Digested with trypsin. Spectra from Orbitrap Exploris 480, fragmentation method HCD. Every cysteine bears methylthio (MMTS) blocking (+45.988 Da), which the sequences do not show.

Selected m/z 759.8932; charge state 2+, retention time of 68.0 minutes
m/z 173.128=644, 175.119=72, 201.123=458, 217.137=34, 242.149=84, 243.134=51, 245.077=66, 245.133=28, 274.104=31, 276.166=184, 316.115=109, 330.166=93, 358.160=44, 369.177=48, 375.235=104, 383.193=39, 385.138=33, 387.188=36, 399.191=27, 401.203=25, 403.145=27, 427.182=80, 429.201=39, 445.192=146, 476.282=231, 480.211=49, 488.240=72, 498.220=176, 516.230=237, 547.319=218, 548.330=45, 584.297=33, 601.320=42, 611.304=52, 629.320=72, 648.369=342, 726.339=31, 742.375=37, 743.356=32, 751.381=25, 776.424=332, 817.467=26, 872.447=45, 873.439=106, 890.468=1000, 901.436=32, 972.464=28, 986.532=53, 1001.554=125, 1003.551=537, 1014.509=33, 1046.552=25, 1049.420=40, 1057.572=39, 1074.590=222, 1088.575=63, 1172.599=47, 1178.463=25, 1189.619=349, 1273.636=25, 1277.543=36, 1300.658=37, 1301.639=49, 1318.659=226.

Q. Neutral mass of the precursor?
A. Taking the proton mass 1.00728 off the m/z and then multiplying by 2 gives 1517.772 Da.

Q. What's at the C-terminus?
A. Arginine (R)

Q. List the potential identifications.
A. SLEDALNQTATVTR, probability 99%

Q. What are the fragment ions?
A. 173.128 (a2), 175.119 (y1), 201.123 (b2), 243.134 (int(LE)), 245.077 (int(ED)), 276.166 (y2), 316.115 (int(EDA)), 330.166 (b3), 358.160 (int(LED)), 375.235 (y3), 427.182 (b4-H2O), 429.201 (int(LEDA)), 445.192 (b4), 476.282 (y4), 498.220 (b5-H2O), 516.230 (b5), 547.319 (y5), 601.320 (a6), 611.304 (b6-H2O), 629.320 (b6), 648.369 (y6), 743.356 (b7), 751.381 (prec-NH3++), 776.424 (y7), 873.439 (y8-NH3), 890.468 (y8), 972.464 (b9), 986.532 (y9-NH3), 1003.551 (y9), 1057.572 (y10-NH3), 1074.590 (y10), 1172.599 (y11-NH3), 1189.619 (y11), 1300.658 (y12-H2O), 1301.639 (y12-NH3), 1318.659 (y12)

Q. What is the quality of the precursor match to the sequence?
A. The error is +2.2 ppm, given a calculated m/z of 759.8916.

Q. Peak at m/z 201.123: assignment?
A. m/z 201.123 is identified as b2, representing the first 2 residues (SL), charge 1+.

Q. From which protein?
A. MICOS complex subunit Mic60 (Immt, Q3KR86), residues 175 to 188.